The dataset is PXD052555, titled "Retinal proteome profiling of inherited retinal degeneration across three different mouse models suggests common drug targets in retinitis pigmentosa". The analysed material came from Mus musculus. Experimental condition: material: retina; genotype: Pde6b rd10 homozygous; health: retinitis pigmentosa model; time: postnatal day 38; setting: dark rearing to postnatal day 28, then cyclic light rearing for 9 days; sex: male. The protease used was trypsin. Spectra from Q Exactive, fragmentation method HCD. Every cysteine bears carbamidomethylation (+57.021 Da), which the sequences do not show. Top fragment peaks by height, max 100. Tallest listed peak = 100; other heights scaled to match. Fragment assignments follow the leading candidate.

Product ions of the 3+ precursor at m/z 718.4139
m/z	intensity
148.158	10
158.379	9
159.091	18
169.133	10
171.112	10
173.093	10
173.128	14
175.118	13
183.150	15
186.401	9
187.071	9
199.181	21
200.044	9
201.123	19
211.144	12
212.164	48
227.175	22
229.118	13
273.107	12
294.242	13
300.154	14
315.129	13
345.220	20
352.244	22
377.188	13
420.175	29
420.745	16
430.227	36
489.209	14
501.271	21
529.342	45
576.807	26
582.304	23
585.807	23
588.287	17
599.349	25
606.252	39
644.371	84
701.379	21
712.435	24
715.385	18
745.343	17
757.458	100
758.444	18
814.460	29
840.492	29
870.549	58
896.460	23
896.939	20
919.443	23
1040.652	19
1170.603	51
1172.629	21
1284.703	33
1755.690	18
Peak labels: 175.118 (y1), 345.220 (y3), 529.342 (y5), 644.371 (y6), 757.458 (y7), 870.549 (y8), 1040.652 (y10), 599.349 (b5), 712.435 (b6), 840.492 (b7), 420.745 (b7++), 1170.603 (b11), 585.807 (b11++), 576.807 (b11-H2O++), 171.112 (internal GL), 187.071 (internal AD), 199.181 (internal LL-CO), 201.123 (internal VE-CO), 227.175 (internal LL), 229.118 (internal VE), 300.154 (internal LDA), 315.129 (internal QAD)
Call: RLVETLQADSGLLLDALVAR [0.99]
PTMs: none | Molecular formula: C94H165N27O30 | Theoretical neutral mass: 2152.2216 Da | Intensity explained: 50% | Source protein: Nucleolar protein 3 (Nol3, Q9D1X0) | Protein positions: 18-37 | Organism: Mus musculus | Neutral mass: 2152.220 Da | Residues the ladder does not order: R1-T5, A8-S10, A16-L17, V18-A19